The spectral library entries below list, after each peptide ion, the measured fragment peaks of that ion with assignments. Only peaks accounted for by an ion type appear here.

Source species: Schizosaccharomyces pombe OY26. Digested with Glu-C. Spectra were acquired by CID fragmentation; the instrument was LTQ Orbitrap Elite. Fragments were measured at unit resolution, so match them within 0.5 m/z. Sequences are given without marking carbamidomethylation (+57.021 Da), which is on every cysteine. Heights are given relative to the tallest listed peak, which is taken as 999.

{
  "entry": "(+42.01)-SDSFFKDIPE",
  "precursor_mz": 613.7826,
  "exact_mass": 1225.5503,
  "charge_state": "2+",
  "mzs": [245.0, 461.3, 479.2, 748.4, 982.4, 983.4],
  "intensities": [454, 64, 28, 113, 999, 247],
  "ann": ["y_2 or b_2", "b_4-H2O", "b_4", "y_6", "y_8", "y_8 isotope"]
}
P(correct): 0.99

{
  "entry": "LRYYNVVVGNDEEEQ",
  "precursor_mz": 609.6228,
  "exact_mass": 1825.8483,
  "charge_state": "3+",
  "mzs": [454.8, 504.5, 532.9, 710.3, 712.1, 763.3, 776.7, 802.3, 809.4, 810.5, 820.2, 821.2, 831.9, 841.1, 902.4, 908.5, 909.4, 919.3, 920.3, 1007.6, 1018.4],
  "intensities": [422, 313, 96, 93, 98, 130, 270, 77, 601, 122, 656, 178, 89, 999, 72, 403, 104, 575, 147, 99, 70],
  "ann": ["b_7^2+", "b_8^2+", "b_9^2+", "b_5", "b_12^2+", "y_6", "b_13^2+", "y_7-H2O", "b_6", "b_6 isotope", "y_7", "y_7 isotope", "b_14-H2O^2+", "b_14^2+", "y_8-NH3", "b_7", "b_7 isotope", "y_8", "y_8 isotope", "b_8", "y_9"]
}
P(correct): 0.99

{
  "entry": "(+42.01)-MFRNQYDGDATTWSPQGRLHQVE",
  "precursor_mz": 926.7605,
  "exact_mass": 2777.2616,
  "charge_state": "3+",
  "mzs": [575.9, 719.4, 802.4, 838.5, 845.1, 858.7, 878.1, 882.4, 883.4, 891.4, 966.6, 997.5, 998.5, 1046.6, 1054.4, 1063.7, 1064.7, 1077.4, 1150.7, 1169.5, 1170.6, 1202.7, 1240.7, 1241.6, 1267.0, 1336.8, 1341.6, 1342.7, 1424.7, 1425.7, 1442.7, 1443.7],
  "intensities": [103, 176, 280, 118, 989, 83, 359, 215, 119, 91, 94, 752, 314, 95, 81, 999, 492, 93, 539, 407, 319, 530, 239, 151, 89, 235, 173, 115, 172, 171, 251, 124],
  "ann": ["y_10^2+ or y_15^3+", "b_5", "b_20^3+", "y_7", "b_21^3+", "b_14^2+", "b_22^3+", "b_6", "b_6 isotope", "y_16^2+", "y_8", "b_7", "b_7 isotope", "y_9-NH3", "b_8", "y_9", "y_9 isotope", "b_18^2+", "y_10", "b_9", "b_9 isotope", "b_20^2+", "b_10", "b_10 isotope", "b_21^2+", "y_11", "b_11", "b_11 isotope", "b_12-H2O", "b_12-H2O isotope", "b_12", "b_12 isotope"]
}
P(correct): 0.99

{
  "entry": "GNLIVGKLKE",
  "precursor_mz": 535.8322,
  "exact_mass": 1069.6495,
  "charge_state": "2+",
  "mzs": [172.0, 257.1, 267.1, 276.1, 285.1, 370.3, 380.3, 381.2, 389.3, 398.2, 399.2, 450.3, 469.3, 480.3, 481.5, 497.3, 507.5, 574.4, 575.4, 655.5, 673.5, 674.5, 786.5, 787.5, 795.5, 796.5, 899.7, 923.7],
  "intensities": [175, 92, 34, 95, 513, 108, 65, 72, 140, 270, 50, 118, 49, 82, 35, 68, 34, 541, 156, 29, 999, 304, 336, 138, 113, 55, 38, 46],
  "ann": ["b_2", "a_3", "b_3-H2O", "y_2", "b_3", "a_4", "b_4-H2O", "b_4-NH3", "y_3", "b_4", "b_4 isotope", "y_8^2+", "a_5", "b_5-NH3", "b_5-NH3 isotope", "b_5", "y_9^2+", "y_5", "y_5 isotope", "y_6-H2O", "y_6", "y_6 isotope", "y_7", "y_7 isotope", "b_8", "b_8 isotope", "y_8", "b_9"]
}
P(correct): 0.99

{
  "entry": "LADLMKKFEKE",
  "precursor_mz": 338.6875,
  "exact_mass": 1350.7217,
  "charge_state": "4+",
  "mzs": [351.7, 390.1, 413.8, 470.3, 527.0, 584.7],
  "intensities": [73, 112, 999, 45, 155, 64],
  "ann": ["y_8^3+", "y_9^3+", "y_10^3+", "y_7^2+", "y_8^2+", "y_9^2+"]
}
P(correct): 0.99

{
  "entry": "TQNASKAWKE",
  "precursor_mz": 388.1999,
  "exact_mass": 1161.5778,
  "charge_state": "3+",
  "mzs": [230.1, 276.2, 410.3, 462.3, 467.4, 508.5, 531.5, 533.3, 534.3, 748.4],
  "intensities": [119, 36, 96, 70, 999, 80, 210, 99, 33, 36],
  "ann": ["b_2", "y_2", "y_7^2+", "y_3", "y_8^2+", "b_9^2+", "y_9^2+", "y_4", "y_4 isotope", "y_6"]
}
P(correct): 0.99